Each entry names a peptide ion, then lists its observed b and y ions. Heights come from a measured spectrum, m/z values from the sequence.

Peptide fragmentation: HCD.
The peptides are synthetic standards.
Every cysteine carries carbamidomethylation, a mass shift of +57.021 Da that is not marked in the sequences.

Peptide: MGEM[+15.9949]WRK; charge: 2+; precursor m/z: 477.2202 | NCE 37
(147.11,0.18) <y1>
(189.07,0.67) <b2>
(303.21,0.24) <y2>
(318.11,0.27) <b3>
(318.67,0.18) <y4++>
(383.19,0.09) <y5++>
(411.70,0.55) <y6++>
(489.29,0.61) <y3>
(636.33,0.36) <y4>
(765.37,0.18) <y5>
(822.39,1.00) <y6>

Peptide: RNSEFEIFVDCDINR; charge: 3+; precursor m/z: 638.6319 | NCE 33
(175.12,0.13) <y1>
(271.15,0.01) <b2>
(289.16,0.09) <y2>
(317.65,0.01) <b5++>
(339.16,0.02) <y5++>
(382.17,0.03) <b6++>
(396.67,0.01) <y6++>
(402.25,0.20) <y3>
(438.71,0.02) <b7++>
(487.23,0.14) <b4>
(512.25,0.01) <b8++>
(517.27,0.13) <y4>
(519.74,0.01) <y8++>
(634.29,0.17) <b5>
(677.30,0.39) <y5>
(763.34,1.00) <b6>
(792.33,0.77) <y6>
(876.42,0.67) <b7>
(891.40,0.47) <y7>
(1023.49,0.27) <b8>
(1038.47,0.29) <y8>
(1151.55,0.03) <y9>
(1237.58,0.02) <b10>

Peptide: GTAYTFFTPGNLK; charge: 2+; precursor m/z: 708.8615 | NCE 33
(147.11,0.04) <y1>
(159.08,0.07) <b2>
(230.11,0.07) <b3>
(260.20,0.05) <y2>
(374.24,0.06) <y3>
(393.18,0.03) <b4>
(431.26,0.05) <y4>
(494.22,0.05) <b5>
(528.31,1.00) <y5>
(629.36,0.36) <y6>
(776.43,0.40) <y7>
(923.50,0.42) <y8>
(1024.55,0.44) <y9>
(1187.61,0.08) <y10>
(1258.65,0.01) <y11>

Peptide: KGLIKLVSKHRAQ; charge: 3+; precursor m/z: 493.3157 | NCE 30
(147.08,0.11) <y1>
(186.12,0.02) <b2>
(218.11,0.01) <y2>
(256.14,0.16) <y4++>
(299.21,0.03) <b3>
(320.19,0.04) <y5++>
(327.24,0.02) <b6++>
(363.70,0.13) <y6++>
(374.21,0.08) <y3>
(376.77,0.02) <b7++>
(412.29,0.08) <b4>
(413.24,0.07) <y7++>
(469.78,0.07) <y8++>
(484.34,0.11) <b9++>
(511.27,0.45) <y4>
(533.83,0.16) <y9++>
(540.39,0.05) <b5>
(590.37,0.16) <y10++>
(630.92,0.02) <b11++>
(639.37,0.10) <y5>
(646.91,0.14) <y11++>
(653.47,0.04) <b6>
(666.44,0.05) <b12++>
(675.42,1.00) <y12++>
(726.40,0.28) <y6>
(752.54,0.05) <b7>
(825.47,0.13) <y7>
(839.57,0.05) <b8>
(938.55,0.07) <y8>
(967.67,0.02) <b9>
(1066.65,0.02) <y9>

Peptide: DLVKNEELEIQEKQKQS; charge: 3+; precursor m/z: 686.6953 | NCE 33
(106.05,0.38) <y1>
(229.12,1.00) <b2>
(234.11,0.27) <y2>
(328.19,0.13) <b3>
(362.20,0.20) <y3>
(438.23,0.08) <y7++>
(471.25,0.12) <b8++>
(490.26,0.08) <y4>
(494.77,0.17) <y8++>
(535.77,0.12) <b9++>
(570.32,0.13) <b5>
(618.36,0.27) <y5>
(680.36,0.10) <y11++>
(699.37,0.27) <b6>
(747.40,0.38) <y6>
(784.91,0.12) <b13++>
(801.90,0.28) <y13++>
(828.41,0.72) <b7>
(848.94,0.20) <b14++>
(865.95,0.28) <y14++>
(875.46,0.33) <y7>
(912.99,0.17) <b15++>
(915.48,0.15) <y15++>
(941.49,0.42) <b8>
(988.54,0.13) <y8>
(1070.54,0.37) <b9>
(1183.62,0.13) <b10>

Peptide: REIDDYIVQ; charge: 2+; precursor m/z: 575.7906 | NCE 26
(147.08,0.66) <y1>
(246.14,0.54) <y2>
(396.68,0.03) <b6++>
(453.22,0.03) <b7++>
(514.26,0.04) <b4>
(629.29,0.11) <b5>
(792.35,0.39) <b6>
(905.44,1.00) <b7>
(1004.50,0.80) <b8>

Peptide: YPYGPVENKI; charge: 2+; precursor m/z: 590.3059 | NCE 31
(132.10,0.34) <y1>
(260.20,0.30) <y2>
(261.12,0.81) <b2>
(350.21,0.11) <y6++>
(374.24,0.29) <y3>
(424.19,0.19) <b3>
(481.21,0.22) <b4>
(503.28,0.16) <y4>
(508.77,0.92) <y9++>
(677.33,0.24) <b6>
(699.40,0.37) <y6>
(756.43,0.83) <y7>
(806.37,0.25) <b7>
(919.49,1.00) <y8>
(1016.54,0.31) <y9>
(1048.51,0.12) <b9>

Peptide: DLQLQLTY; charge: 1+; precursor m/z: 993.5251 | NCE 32
(182.08,0.03) <y1>
(229.12,0.25) <b2>
(283.13,0.07) <y2>
(357.18,1.00) <b3>
(396.21,0.02) <y3>
(470.26,0.39) <b4>
(524.27,0.01) <y4>
(598.32,0.11) <b5>
(711.40,0.10) <b6>
(812.45,0.02) <b7>

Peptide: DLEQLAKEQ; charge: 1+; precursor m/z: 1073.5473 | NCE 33
(147.08,0.11) <y1>
(229.12,0.47) <b2>
(276.12,0.12) <y2>
(358.16,0.74) <b3>
(404.21,0.97) <y3>
(475.25,0.68) <y4>
(486.22,1.00) <b4>
(588.34,0.23) <y5>
(599.30,0.61) <b5>
(670.34,0.27) <b6>
(716.39,0.07) <y6>
(798.44,0.03) <b7>
(845.44,0.05) <y7>
(927.48,0.47) <b8>
(958.52,0.06) <y8>

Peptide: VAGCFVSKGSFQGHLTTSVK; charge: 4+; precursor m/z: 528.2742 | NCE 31
(147.11,0.27) <y1>
(171.11,0.33) <b2>
(228.13,0.03) <b3>
(246.18,0.06) <y2>
(333.21,0.05) <y3>
(393.23,0.11) <y7++>
(421.74,0.07) <y8++>
(425.22,0.02) <b8++>
(434.26,0.06) <y4>
(485.77,0.03) <y9++>
(492.93,0.02) <y14+++>
(525.95,0.04) <y15+++>
(535.23,0.04) <b5>
(535.31,0.17) <y5>
(559.30,0.06) <y10++>
(574.98,0.16) <y16+++>
(593.29,0.03) <b17+++>
(602.82,0.05) <y11++>
(628.32,0.33) <y17+++>
(631.33,0.26) <y12++>
(647.33,1.00) <y18+++>
(648.39,0.10) <y6>
(655.33,0.01) <b19+++>
(663.32,0.02) <b13++>
(671.01,0.99) <y19+++>
(695.38,0.20) <y13++>
(738.89,0.58) <y14++>
(785.45,0.06) <y7>
(788.43,0.36) <y15++>
(842.47,0.18) <y8>
(849.43,0.01) <b8>
(861.96,0.34) <y16++>
(889.44,0.02) <b17++>
(906.45,0.02) <b9>
(941.98,0.04) <y17++>
(970.53,0.07) <y9>
(1117.60,0.03) <y10>
(1204.63,0.01) <y11>
(1261.65,0.05) <y12>

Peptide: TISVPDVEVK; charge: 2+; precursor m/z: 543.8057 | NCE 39
(147.11,0.16) <y1>
(215.14,0.54) <b2>
(246.18,0.28) <y2>
(302.17,0.18) <b3>
(343.69,0.07) <y6++>
(375.22,0.19) <y3>
(474.29,0.36) <y4>
(589.32,0.07) <y5>
(686.37,1.00) <y6>
(785.44,0.06) <y7>
(872.47,0.33) <y8>

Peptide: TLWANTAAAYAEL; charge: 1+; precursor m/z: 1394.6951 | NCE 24
(401.22,0.05) <b3>
(472.26,0.04) <b4>
(586.30,0.09) <b5>
(637.32,0.07) <y6>
(687.35,0.18) <b6>
(708.36,0.11) <y7>
(758.38,0.29) <b7>
(809.40,0.08) <y8>
(829.42,0.46) <b8>
(900.46,1.00) <b9>
(923.45,0.11) <y9>
(994.48,0.07) <y10>
(1063.52,0.98) <b10>
(1134.56,0.60) <b11>
(1180.56,0.20) <y11>
(1263.60,0.58) <b12>